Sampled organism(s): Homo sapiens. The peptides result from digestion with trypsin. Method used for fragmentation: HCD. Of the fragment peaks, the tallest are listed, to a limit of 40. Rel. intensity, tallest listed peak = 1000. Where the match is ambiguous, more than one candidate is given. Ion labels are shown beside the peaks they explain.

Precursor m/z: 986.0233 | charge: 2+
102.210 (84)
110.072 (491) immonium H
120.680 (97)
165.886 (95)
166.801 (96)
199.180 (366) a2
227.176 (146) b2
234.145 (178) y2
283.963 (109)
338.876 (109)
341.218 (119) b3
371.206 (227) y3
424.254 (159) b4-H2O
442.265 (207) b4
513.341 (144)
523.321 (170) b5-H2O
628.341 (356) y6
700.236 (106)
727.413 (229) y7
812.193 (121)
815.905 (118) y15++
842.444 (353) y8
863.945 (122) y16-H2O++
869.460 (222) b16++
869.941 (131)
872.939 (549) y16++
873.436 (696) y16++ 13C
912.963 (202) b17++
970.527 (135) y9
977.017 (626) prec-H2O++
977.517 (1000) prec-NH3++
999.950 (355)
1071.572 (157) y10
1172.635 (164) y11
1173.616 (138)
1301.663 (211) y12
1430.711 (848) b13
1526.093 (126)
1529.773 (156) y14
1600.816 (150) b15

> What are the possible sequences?
LLNTVEETTKDVSGLHSK - confident, 99%

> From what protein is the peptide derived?
Kinesin-like protein KIF11 (KIF11, P52732), residues 499 to 516.

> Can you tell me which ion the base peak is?
The ion prec-NH3++ accounts for m/z 977.517: the whole peptide after loss of ammonia.